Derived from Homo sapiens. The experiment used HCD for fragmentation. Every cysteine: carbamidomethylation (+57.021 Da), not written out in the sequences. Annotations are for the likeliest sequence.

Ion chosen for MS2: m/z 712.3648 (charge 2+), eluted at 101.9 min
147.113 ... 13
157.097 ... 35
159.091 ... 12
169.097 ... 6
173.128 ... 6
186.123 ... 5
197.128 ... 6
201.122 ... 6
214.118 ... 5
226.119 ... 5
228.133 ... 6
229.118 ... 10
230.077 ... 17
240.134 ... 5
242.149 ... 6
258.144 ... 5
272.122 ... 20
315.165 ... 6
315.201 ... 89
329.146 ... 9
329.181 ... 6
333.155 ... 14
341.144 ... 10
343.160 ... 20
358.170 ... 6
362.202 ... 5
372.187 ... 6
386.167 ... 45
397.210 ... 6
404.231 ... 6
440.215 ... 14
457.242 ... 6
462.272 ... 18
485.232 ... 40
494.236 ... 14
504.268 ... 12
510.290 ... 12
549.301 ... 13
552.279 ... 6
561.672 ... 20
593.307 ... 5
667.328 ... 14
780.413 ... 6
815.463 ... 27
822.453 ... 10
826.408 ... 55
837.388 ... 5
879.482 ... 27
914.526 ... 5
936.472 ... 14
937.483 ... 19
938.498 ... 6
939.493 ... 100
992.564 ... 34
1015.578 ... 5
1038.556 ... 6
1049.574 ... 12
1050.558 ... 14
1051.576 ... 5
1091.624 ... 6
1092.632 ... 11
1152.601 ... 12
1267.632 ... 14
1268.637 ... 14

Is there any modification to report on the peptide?
Yes. To be listed: carbamylation on the N-terminus.

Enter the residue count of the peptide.
12 residues.

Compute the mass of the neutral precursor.
1422.715 Da, found by subtracting 1.00728 from the m/z and multiplying the difference by 2.

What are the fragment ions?
939.493  y8
315.201  y3
826.408  y7
386.167  b3
485.232  b4
157.097  b1
272.122  b2
462.272  y4
230.077  int. DN
1268.637  y11 iso1
1267.632  y11
147.113  y1
549.301  y5
1152.601  y10
329.146  int. DNV
457.242  a4
201.122  y2-NH3
358.170  a3
1038.556  y9
228.133  int. IN
169.097  int. PA
186.123  int. NV-CO
214.118  int. NV

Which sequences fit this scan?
{"[Carbamyl]-LDNVINYSFPAK": "99%"}

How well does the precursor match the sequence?
Using the theoretical m/z of 712.3644, one obtains an error of +0.5 ppm.

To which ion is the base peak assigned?
That peak, m/z 939.493, is y8: the last 8 residues (INYSFPAK), charge 1+.

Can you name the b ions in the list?
b1, b2, b3 and b4.

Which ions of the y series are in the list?
y1, y3, y4, y5, y7, y8, y9, y10 and y11.